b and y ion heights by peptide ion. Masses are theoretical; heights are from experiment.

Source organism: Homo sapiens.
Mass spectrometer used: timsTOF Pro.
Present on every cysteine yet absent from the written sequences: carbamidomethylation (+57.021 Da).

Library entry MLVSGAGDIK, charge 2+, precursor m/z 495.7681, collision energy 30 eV
859.488[0.59] = y9, 746.404[1.00] = y8, 731.339[0.71] = b8, 647.336[0.63] = y7
560.304[0.65] = y6, 432.245[0.45] = y4, 375.224[0.61] = y3, 260.197[0.54] = y2
245.132[0.88] = b2

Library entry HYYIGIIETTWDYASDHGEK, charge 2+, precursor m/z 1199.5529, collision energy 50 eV
1651.724[0.08] = y14, 1538.639[0.09] = y13, 1492.711[0.58] = b12, 1308.549[0.79] = y11
1191.604[0.46] = b10, 1021.422[0.25] = y9, 989.509[0.77] = b8, 906.395[0.74] = y8
860.466[0.27] = b7, 747.382[0.63] = b6, 743.332[0.40] = y7, 634.298[0.70] = b5
585.263[0.79] = y5, 577.277[0.51] = b4, 464.193[1.00] = b3, 301.130[0.61] = b2

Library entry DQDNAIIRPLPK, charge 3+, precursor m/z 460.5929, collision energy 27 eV
836.572[0.42] = y7, 723.488[0.69] = y6, 657.284[0.53] = b6, 610.404[0.92] = y5
568.843[0.50] = y10++, 511.329[0.48] = y9++, 454.308[1.00] = y8++, 454.302[0.48] = y4
359.120[0.56] = b3, 357.250[0.34] = y3, 244.166[0.30] = y2